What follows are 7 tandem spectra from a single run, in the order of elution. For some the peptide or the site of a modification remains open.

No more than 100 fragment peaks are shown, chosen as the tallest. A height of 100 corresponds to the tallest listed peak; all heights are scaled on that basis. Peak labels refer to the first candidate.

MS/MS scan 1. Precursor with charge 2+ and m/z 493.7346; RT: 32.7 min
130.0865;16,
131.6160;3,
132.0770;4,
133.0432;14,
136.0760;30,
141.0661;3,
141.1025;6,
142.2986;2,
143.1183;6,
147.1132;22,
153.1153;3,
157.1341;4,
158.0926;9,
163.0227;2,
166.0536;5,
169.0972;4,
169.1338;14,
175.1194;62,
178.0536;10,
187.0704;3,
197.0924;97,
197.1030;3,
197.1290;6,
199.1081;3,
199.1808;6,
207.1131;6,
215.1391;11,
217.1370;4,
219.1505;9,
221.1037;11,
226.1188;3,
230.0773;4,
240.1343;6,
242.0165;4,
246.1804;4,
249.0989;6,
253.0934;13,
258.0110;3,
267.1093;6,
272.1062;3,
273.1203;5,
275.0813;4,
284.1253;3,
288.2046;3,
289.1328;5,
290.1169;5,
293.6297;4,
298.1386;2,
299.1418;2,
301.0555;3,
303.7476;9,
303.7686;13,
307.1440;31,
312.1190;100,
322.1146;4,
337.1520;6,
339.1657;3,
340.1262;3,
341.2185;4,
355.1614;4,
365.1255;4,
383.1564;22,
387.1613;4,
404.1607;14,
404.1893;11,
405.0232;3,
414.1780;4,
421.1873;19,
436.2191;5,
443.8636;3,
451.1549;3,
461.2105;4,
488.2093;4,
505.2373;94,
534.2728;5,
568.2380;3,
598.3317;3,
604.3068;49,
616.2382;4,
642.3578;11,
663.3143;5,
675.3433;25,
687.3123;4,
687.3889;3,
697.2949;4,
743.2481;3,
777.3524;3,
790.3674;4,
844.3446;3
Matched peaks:
- 175.1194: y1 +R
- 404.1893: y3 +ND
- 505.2373: y4 +T
- 604.3068: y5 +V
- 675.3433: y6 +A
- 790.3674: y7 +D
- 197.0924: b2 +VN[-17.0265]
- 312.1190: b3 +D
- 383.1564: b4 +A
- 158.0926: y1-NH3
- 273.1203: y2-NH3
- 387.1613: y3-NH3
- 488.2093: y4-NH3
- 169.0972: a2
- 284.1253: a3
- 355.1614: a4
- 187.0704: internal DA
- 230.0773: internal ND
Ranked matches:
#1 VN[-17.0265]DAVTNDR, probability 0.40
#2 something else, probability 0.60

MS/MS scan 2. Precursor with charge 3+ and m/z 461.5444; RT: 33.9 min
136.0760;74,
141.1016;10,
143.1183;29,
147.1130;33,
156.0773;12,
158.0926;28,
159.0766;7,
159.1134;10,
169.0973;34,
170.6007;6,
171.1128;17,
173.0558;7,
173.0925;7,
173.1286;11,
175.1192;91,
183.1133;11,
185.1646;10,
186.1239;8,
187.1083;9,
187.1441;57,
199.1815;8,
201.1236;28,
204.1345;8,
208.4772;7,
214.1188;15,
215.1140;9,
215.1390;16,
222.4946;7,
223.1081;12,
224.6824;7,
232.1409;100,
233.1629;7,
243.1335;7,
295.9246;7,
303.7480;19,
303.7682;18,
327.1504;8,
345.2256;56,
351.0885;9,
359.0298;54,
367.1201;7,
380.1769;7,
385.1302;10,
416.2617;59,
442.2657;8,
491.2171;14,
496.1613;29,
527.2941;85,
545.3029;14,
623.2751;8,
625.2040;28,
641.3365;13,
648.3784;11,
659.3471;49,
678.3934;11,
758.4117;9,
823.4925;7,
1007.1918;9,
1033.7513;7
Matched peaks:
- 175.1192: y1 +R
- 232.1409: y2 +G
- 345.2256: y3 +L
- 416.2617: y4 +A
- 545.3029: y5 +E
- 659.3471: y7 +GG
- 758.4117: y8 +V
- 214.1188: b2 +VN
- 367.1201: b3 +E[+23.9581]
- 496.1613: b4 +E
- 625.2040: b5 +E
- 158.0926: y1-NH3
- 215.1140: y2-NH3
- 527.2941: y5-H2O
- 641.3365: y7-H2O
- 186.1239: a2
- 143.1183: internal LG-CO
- 171.1128: internal LG
Ranked matches:
#1 VNEEEVGGEALGR, carrying an aluminium ion in place of three protons (+23.958 Da) at an undetermined site, probability 0.90

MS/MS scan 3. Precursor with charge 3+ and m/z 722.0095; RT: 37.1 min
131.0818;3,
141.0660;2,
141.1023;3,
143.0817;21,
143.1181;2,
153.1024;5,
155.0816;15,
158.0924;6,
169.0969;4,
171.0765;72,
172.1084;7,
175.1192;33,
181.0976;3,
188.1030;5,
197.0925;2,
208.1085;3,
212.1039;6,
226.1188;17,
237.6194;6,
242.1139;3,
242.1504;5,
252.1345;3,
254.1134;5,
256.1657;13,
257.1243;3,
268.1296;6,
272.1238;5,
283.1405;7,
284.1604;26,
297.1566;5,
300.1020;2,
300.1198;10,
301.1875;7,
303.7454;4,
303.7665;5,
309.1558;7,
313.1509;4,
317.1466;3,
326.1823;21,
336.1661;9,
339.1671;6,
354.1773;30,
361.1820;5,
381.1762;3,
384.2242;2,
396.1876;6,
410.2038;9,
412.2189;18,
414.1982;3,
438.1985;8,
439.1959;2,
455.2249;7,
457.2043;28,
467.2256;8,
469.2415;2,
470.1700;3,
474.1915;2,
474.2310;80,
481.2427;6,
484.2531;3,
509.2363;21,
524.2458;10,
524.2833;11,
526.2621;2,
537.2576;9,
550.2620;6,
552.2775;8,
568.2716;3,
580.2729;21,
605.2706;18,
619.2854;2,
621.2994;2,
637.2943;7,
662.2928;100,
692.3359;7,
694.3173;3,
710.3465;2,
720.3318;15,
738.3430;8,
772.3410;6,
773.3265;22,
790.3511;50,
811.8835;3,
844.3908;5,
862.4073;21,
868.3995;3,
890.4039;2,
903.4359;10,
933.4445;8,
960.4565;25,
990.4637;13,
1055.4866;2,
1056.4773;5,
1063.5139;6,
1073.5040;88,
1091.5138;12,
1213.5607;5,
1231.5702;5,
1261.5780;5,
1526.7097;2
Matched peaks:
- 175.1192: y1 +R
- 361.1820: y3 +GE
- 181.0976: y3^2
- 474.2310: y4 +P[+15.9949]
- 237.6194: y4^2
- 605.2706: y5 +M
- 662.2928: y6 +G
- 790.3511: y7 +Q
- 903.4359: y8 +L
- 960.4565: y9 +G
- 1073.5040: y10 +P[+15.9949]
- 537.2576: y10^2
- 1231.5702: y12 +GT
- 155.0816: b2 +GP
- 226.1188: b3 +A
- 283.1405: b4 +G
- 354.1773: b5 +A
- 467.2256: b6 +P[+15.9949]
- 524.2458: b7 +G
- 621.2994: b8 +P
- 862.4073: b11 +P[+15.9949]GA
- 933.4445: b12 +A
- 990.4637: b13 +G
- 1091.5138: b14 +T
- 1261.5780: b16 +P[+15.9949]G
- 158.0924: y1-NH3
- 457.2043: y4-NH3
- 772.3410: y7-H2O
- 773.3265: y7-NH3
- 1055.4866: y10-H2O
- 1056.4773: y10-NH3
- 1213.5607: y12-H2O
- 811.8835: y17-H2O^2
- 208.1085: b3-H2O
- 336.1661: b5-H2O
- 844.3908: b11-H2O
- 326.1823: a5
- 1063.5139: a14
- 141.1023: internal PA-CO
- 143.0817: internal AA
- 169.0969: internal PA
- 171.0765: internal P[+15.9949]G
- 242.1139: internal GAP[+15.9949]
- 242.1504: internal LQ
- 254.1134: internal GTP[+15.9949]-H2O
- 257.1243: internal GAAG
- 268.1296: internal P[+15.9949]GP
- 272.1238: internal GTP[+15.9949]
- 284.1604: internal P[+15.9949]GL
- 297.1566: internal PAGA
- 300.1198: internal P[+15.9949]GE
- 313.1509: internal AGAP[+15.9949]
- 339.1671: internal AP[+15.9949]GP
- 381.1762: internal P[+15.9949]GPP[+15.9949]
- 410.2038: internal PAGAP[+15.9949]
- 412.2189: internal P[+15.9949]GLQ
- 438.1985: internal P[+15.9949]GPP[+15.9949]G
- 469.2415: internal P[+15.9949]GLQG
- 509.2363: internal P[+15.9949]GPP[+15.9949]GA
Ranked matches:
#1 GPAGAP[+15.9949]GPP[+15.9949]GAAGTP[+15.9949]GLQGMP[+15.9949]GER, probability 0.55
#2 GPAGAP[+15.9949]GP[+15.9949]PGAAGTP[+15.9949]GLQGMP[+15.9949]GER, probability 0.15
#3 something else, probability 0.30

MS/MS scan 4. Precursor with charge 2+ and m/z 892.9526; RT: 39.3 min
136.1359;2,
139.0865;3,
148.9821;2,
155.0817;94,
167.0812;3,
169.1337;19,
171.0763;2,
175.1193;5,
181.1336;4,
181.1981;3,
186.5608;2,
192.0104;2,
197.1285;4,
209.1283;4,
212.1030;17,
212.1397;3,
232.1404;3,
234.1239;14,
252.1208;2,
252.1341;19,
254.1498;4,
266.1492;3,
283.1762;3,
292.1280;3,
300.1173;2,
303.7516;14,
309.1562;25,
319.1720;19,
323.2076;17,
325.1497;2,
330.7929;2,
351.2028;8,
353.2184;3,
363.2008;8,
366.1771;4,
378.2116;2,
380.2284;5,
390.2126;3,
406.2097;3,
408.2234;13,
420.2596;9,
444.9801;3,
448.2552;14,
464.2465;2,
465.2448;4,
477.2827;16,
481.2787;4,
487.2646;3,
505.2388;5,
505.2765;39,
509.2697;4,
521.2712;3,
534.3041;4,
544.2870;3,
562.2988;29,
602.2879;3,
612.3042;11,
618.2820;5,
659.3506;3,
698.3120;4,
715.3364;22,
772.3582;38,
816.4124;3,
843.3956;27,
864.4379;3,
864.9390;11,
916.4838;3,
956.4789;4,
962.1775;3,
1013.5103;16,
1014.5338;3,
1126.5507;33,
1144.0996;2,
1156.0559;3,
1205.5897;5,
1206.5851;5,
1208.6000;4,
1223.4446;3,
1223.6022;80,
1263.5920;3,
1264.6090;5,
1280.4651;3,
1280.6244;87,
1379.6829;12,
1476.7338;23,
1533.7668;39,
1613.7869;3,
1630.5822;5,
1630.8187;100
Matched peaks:
- 175.1193: y1 +R
- 232.1404: y2 +G
- 319.1720: y3 +S
- 505.2388: y5 +GE
- 618.2820: y6 +P[+15.9949]
- 715.3364: y7 +P
- 772.3582: y8 +G
- 843.3956: y9 +A
- 956.4789: y10 +L
- 1013.5103: y11 +G
- 1126.5507: y12 +P[+15.9949]
- 1223.6022: y13 +P
- 612.3042: y13^2
- 1280.6244: y14 +G
- 1379.6829: y15 +V
- 1476.7338: y16 +P
- 1533.7668: y17 +G
- 1630.8187: y18 +P
- 864.4379: y19^2 +P
- 155.0817: b2 +GP
- 252.1341: b3 +P
- 309.1562: b4 +G
- 406.2097: b5 +P
- 505.2765: b6 +V
- 562.2988: b7 +G
- 659.3506: b8 +P
- 698.3120: y7-NH3
- 1205.5897: y13-H2O
- 1206.5851: y13-NH3
- 1263.5920: y14-NH3
- 1613.7869: y18-NH3
- 234.1239: b3-H2O
- 487.2646: b6-H2O
- 544.2870: b7-H2O
- 378.2116: a5
- 477.2827: a6
- 534.3041: a7
- 169.1337: internal PV-CO
- 171.0763: internal P[+15.9949]G
- 197.1285: internal PV
- 254.1498: internal GPV
- 300.1173: internal P[+15.9949]GE
- 325.1497: internal GPP[+15.9949]G
- 351.2028: internal PGPV
- 408.2234: internal PGPVG
- 448.2552: internal PPGPV
- 509.2697: internal PP[+15.9949]GLAG
- 521.2712: internal PVGPP[+15.9949]G
Ranked matches:
#1 GPPGPVGPP[+15.9949]GLAGPP[+15.9949]GESGR, probability 0.70
#2 something else, probability 0.30

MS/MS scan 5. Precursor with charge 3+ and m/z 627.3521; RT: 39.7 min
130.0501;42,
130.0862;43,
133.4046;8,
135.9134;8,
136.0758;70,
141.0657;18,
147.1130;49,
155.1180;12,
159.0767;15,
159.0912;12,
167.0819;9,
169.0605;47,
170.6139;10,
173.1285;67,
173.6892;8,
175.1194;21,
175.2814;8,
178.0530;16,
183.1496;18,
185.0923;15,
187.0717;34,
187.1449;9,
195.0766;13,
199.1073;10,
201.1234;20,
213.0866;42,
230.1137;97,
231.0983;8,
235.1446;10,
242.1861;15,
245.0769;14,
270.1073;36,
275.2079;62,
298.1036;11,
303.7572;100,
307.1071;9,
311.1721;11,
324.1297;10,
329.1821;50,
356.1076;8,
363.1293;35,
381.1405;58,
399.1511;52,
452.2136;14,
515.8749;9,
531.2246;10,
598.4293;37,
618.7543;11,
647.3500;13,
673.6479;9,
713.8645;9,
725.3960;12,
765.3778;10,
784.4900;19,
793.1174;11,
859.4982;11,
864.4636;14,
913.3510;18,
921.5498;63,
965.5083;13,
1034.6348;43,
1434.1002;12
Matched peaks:
- 147.1130: y1 +K
- 275.2079: y2 +K
- 598.4293: y5 +PII
- 784.4900: y7 +GE
- 921.5498: y8 +H
- 1034.6348: y9 +I
- 187.0717: b2 +EG
- 130.0862: y1-NH3
- 169.0605: b2-H2O
- 298.1036: b3-H2O
- 399.1511: b4-H2O
- 159.0767: a2
- 311.1721: internal VTQ-H2O
- 324.1297: internal HGE
- 329.1821: internal VTQ
Ranked matches:
#1 EGETVTQVIHGEPIIKK as its M+2 isotope, probability 0.90
Share of listed intensity explained: 35%

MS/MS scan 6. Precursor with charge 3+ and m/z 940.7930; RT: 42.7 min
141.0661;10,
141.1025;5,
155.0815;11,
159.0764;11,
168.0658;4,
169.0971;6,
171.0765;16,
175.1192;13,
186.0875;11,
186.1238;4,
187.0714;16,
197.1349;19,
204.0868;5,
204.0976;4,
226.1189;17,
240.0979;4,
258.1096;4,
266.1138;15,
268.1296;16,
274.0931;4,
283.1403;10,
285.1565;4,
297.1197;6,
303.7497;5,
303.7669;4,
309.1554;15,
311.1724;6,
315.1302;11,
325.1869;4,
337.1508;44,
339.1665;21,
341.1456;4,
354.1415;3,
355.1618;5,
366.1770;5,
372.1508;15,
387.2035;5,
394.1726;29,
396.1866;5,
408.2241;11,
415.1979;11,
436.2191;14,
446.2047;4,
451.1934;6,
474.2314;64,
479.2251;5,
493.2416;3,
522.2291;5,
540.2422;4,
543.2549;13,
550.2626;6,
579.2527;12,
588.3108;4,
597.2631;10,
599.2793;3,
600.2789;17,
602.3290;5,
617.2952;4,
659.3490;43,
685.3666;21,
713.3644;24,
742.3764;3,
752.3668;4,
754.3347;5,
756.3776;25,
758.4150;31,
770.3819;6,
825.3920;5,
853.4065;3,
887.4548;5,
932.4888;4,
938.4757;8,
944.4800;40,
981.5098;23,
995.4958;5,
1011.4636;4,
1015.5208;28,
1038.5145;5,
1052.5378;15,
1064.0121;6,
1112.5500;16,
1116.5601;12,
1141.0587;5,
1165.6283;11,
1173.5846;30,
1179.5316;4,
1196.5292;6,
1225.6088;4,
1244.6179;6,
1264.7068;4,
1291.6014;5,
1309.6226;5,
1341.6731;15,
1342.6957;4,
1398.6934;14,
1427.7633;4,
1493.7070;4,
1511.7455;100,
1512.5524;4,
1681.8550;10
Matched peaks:
- 175.1192: y1 +R
- 474.2314: y4 +P[+15.9949]GE
- 602.3290: y5 +K
- 659.3490: y6 +G
- 758.4150: y7 +V
- 887.4548: y8 +E
- 944.4800: y9 +G
- 1015.5208: y10 +A
- 1116.5601: y11 +T
- 1173.5846: y12 +G
- 1244.6179: y13 +A
- 1341.6731: y14 +P
- 1398.6934: y15 +G
- 1511.7455: y16 +P[+15.9949]
- 756.3776: y16^2
- 1681.8550: y18 +GL
- 1064.0121: y22^2
- 1112.5500: y23^2 +P
- 1141.0587: y24^2 +G
- 187.0714: b2 +GE
- 315.1302: b3 +Q
- 372.1508: b4 +G
- 540.2422: b6 +PA
- 597.2631: b7 +G
- 1011.4636: b11
- 1196.5292: b13 +QG
- 1309.6226: b14 +L
- 297.1197: b3-H2O
- 354.1415: b4-H2O
- 451.1934: b5-H2O
- 522.2291: b6-H2O
- 579.2527: b7-H2O
- 1291.6014: b14-H2O
- 159.0764: a2
- 141.1025: internal PA-CO
- 155.0815: internal GP
- 169.0971: internal PA
- 171.0765: internal P[+15.9949]G
- 186.0875: internal QG
- 186.1238: internal GK
- 226.1189: internal GPA
- 240.0979: internal EQ-H2O
- 258.1096: internal EQ
- 268.1296: internal GPP[+15.9949]
- 283.1403: internal QGP
- 339.1665: internal AGPP[+15.9949]
- 396.1866: internal P[+15.9949]GPAG
- 415.1979: internal PP[+15.9949]GF
- 436.2191: internal PAGPP[+15.9949]
- 446.2047: internal P[+15.9949]GFQ
- 493.2416: internal PAGPP[+15.9949]G
- 543.2549: internal PP[+15.9949]GFQ
- 600.2789: internal PP[+15.9949]GFQG
Ranked matches:
#1 GEQGPAGPP[+15.9949]GFQGLP[+15.9949]GPAGTAGEVGKP[+15.9949]GER, probability 0.70
#2 something else, probability 0.30

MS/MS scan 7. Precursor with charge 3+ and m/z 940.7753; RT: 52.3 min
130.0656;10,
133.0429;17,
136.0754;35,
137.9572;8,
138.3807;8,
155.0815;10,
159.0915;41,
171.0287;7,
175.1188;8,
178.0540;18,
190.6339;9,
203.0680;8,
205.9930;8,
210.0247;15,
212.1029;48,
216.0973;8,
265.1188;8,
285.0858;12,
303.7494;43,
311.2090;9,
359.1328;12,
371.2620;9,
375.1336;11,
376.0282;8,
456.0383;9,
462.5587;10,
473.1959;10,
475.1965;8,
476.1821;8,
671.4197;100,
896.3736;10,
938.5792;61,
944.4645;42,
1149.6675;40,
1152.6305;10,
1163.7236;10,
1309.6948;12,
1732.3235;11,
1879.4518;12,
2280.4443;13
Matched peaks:
- 671.4197: y6
- 938.5792: y9 +PGI
- 1149.6675: y11 +PN
- 1309.6948: y12 +C[+57.0215]
- 944.4645: y18^2
- 359.1328: b3 +WDG
- 155.0815: internal PG
- 212.1029: internal PN
- 133.0429: Imm-C(cam)
- 136.0754: Imm-Y
- 159.0915: Imm-W
Ranked matches:
#1 WDGQTAIC[+57.0215]DDGAGYC[+57.0215]PNPGIPLGTRK as its M+1 isotope, probability 0.60
#2 something else, probability 0.40

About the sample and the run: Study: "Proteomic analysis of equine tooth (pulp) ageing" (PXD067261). Species of origin: Equus caballus. The sample: material: dental pulp of cheek tooth; extract: guanidine hydrochloride extract. Cleavage enzyme: trypsin. The measurements were made on Q Exactive HF.